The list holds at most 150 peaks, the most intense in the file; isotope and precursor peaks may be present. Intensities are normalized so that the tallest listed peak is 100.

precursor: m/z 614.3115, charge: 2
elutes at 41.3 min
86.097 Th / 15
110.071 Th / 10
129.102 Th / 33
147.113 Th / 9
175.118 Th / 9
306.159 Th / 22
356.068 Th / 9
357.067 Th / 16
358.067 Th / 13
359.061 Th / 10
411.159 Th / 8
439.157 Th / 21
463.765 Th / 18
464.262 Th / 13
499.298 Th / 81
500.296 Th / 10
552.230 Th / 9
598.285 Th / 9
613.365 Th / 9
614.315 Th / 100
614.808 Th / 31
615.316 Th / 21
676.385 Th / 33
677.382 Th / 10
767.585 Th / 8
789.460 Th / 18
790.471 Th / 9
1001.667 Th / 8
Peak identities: 175.118: y1; 306.159: y2; 676.385: y5; 789.460: y6; 463.765: y7²⁺; 439.157: b4; 411.159: a4; 86.097: imm L/I; 110.071: imm H; 464.262: y7²⁺ 13C; 677.382: y5 13C
Peptide matches:
  DADHIIKEMR 0.99
Modified residues: none
Chemical formula: C51H86N16O17S
Theoretical neutral mass: 1226.6078 Da
Mass error: +0.6 ppm
Explained intensity: 31%
Bonds covered: 5 of 9
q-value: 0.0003
From protein: Serine--tRNA ligase (serS, A0ABM5M3A6)
Residues: 68-77

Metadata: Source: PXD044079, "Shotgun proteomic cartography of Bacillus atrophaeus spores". Material from Bacillus atrophaeus ATCC 9372 was analysed. Conditions of this sample: strain: ATCC 9372; material: spores; extract: SDS-PAGE single band, trypsin digest. Digestion of the proteins employed trypsin. The mass spectrometer used for acquisition was Q Exactive HF.